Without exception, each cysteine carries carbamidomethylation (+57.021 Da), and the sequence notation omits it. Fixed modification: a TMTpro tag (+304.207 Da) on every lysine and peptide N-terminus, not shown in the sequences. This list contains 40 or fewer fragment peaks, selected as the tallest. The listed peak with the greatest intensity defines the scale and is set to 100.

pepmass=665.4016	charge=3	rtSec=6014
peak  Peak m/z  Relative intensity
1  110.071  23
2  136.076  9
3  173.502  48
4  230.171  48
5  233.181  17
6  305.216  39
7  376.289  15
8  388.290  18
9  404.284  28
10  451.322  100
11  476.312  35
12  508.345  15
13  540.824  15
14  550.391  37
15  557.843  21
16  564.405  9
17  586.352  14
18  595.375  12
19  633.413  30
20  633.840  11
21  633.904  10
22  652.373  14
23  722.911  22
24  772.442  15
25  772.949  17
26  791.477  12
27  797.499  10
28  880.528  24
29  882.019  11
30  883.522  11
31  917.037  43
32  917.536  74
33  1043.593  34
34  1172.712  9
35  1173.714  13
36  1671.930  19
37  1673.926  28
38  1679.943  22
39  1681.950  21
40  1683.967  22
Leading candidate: VKDYGCIVK [99%]
PTMs: only the fixed ones
Error: -1.1 ppm
Cleavages seen: 6 of 8
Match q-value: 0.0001
Species: Mus musculus
Neutral mass: 1993.183 Da
Residues the ladder does not order: K2-D3, C6-I7
Explained peaks: y1 +K (451.322), y2 +V (550.391), y5 +GCI (880.528), y6 +Y (1043.593), b1 +V (404.284), b3++ +KD (476.312), b4++ +Y (557.843), b5++ +G (586.352), b7++ +CI (722.911), b8++ +V (772.442), a1 (376.289), imm(Y) (136.076), intact tag (305.216), b8++ 13C (772.949)

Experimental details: The biological material was derived from Mus musculus. Proteolysis was carried out with trypsin. Mass spectrometer: Orbitrap Fusion. Fragmentation method: HCD.